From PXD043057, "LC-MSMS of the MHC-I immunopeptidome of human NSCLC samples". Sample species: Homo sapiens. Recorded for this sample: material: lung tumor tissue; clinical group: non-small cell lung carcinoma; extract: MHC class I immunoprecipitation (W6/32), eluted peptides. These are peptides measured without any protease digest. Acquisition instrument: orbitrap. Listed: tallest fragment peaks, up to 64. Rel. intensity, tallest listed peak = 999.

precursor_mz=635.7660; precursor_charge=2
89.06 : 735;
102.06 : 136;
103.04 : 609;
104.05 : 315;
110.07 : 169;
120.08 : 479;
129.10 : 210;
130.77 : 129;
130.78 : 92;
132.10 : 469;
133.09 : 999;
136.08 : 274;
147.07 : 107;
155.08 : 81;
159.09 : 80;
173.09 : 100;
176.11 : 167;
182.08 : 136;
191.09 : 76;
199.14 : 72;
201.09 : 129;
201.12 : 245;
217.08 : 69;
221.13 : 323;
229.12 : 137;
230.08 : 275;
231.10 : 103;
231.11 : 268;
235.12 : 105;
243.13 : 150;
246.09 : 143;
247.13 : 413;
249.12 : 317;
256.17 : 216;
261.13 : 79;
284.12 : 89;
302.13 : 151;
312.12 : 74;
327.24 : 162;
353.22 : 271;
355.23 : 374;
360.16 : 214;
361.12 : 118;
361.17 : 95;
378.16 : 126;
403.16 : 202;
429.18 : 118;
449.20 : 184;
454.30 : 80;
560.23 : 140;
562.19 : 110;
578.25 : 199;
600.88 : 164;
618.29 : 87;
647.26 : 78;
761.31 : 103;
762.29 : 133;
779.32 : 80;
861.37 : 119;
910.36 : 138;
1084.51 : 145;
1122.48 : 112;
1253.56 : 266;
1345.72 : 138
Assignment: FTEAESNMNDL (99%)
Modifications: none
Monoisotopic mass: 1269.5183 Da
Precursor mass error: -0.7 ppm
Matched intensity: 37%
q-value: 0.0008
Measured neutral mass: 1269.517 Da
Residues the ladder does not order: F1-T2, S6-N7
Peak labels: 132.10 y1+; 247.13 y2+; 361.17 y3+; 249.12 b2+; 378.16 b3+; 449.20 b4+; 578.25 b5+; 779.32 b7+; 910.36 b8+; 229.12 y2-H2O+; 231.11 b2-H2O+; 360.16 b3-H2O+; 560.23 b5-H2O+; 647.26 b6-H2O+; 761.31 b7-H2O+; 762.29 b7-NH3+; 221.13 a2+; 284.12 int. TEA-H2O; 302.13 int. TEA; 361.12 int. MND; 102.06 Imm-E; 104.05 Imm-M; 120.08 Imm-F